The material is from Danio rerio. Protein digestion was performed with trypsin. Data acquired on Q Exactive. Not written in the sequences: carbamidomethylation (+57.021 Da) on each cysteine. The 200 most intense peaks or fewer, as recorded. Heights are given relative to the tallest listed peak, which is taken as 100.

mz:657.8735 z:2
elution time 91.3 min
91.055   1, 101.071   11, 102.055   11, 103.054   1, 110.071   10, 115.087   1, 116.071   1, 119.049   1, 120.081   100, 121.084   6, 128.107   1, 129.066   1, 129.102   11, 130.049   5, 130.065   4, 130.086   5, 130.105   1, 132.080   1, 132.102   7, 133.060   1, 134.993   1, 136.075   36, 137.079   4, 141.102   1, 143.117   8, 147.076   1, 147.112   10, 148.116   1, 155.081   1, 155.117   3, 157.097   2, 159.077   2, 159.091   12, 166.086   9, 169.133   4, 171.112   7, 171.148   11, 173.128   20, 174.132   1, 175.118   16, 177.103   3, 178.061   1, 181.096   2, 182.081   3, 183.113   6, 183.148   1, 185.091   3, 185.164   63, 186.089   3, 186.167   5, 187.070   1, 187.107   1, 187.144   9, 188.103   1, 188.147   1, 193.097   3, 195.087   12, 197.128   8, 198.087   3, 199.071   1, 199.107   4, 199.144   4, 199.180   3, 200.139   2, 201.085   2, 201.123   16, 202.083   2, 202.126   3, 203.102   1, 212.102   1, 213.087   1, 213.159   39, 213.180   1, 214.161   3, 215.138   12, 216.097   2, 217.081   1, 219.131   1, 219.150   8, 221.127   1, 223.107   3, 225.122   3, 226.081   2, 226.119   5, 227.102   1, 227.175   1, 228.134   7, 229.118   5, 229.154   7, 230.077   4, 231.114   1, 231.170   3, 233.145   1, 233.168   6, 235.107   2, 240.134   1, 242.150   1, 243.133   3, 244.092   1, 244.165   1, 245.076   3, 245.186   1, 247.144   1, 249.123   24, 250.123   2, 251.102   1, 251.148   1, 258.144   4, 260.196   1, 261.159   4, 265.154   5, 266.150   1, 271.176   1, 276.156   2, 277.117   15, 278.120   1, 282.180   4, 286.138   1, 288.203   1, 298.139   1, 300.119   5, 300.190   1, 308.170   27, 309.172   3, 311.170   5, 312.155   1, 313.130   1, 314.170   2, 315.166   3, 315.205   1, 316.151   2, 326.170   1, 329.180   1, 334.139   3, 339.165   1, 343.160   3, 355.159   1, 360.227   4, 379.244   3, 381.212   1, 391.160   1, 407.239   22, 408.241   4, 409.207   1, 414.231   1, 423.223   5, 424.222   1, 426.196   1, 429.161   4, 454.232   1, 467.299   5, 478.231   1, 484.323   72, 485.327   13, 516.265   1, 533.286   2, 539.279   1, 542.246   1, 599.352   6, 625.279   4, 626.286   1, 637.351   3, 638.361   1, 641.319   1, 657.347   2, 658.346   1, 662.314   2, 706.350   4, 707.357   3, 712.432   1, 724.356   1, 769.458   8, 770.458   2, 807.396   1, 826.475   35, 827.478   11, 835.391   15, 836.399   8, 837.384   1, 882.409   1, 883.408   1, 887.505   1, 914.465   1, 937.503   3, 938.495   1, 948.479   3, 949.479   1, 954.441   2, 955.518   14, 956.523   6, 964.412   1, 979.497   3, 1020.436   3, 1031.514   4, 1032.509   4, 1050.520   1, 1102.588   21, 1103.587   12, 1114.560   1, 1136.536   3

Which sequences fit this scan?
#1 VIFEGGIDPVLR 99%

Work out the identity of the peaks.
175.118,y1
288.203,y2
484.323,y4
599.352,y5
712.432,y6
769.458,y7
826.475,y8
955.518,y9
1102.588,y10
213.159,b2
360.227,b3
271.176,y2-NH3
467.299,y4-NH3
937.503,y9-H2O
185.164,a2
143.117,internal GI-CO
159.077,internal EG-CO
169.133,internal PV-CO
171.112,internal GI
185.091,internal DP-CO
187.070,internal EG
197.128,internal PV
201.123,internal ID-CO
213.087,internal DP
226.081,internal EGG-H2O
228.134,internal GGI
229.118,internal ID
244.092,internal EGG
249.123,internal FE-CO
261.159,internal IF
277.117,internal FE
286.138,internal GID
312.155,internal DPV
326.170,internal IDP
334.139,internal FEG
343.160,internal GGID
391.160,internal FEGG
102.055,imm(E)
120.081,imm(F)
121.084,imm(F)+i
186.167,a2+i
202.126,internal ID-CO+i
214.161,b2+i
278.120,internal FE+i
485.327,y4+i
770.458,y7+i
827.478,y8+i
956.523,y9+i
1103.587,y10+i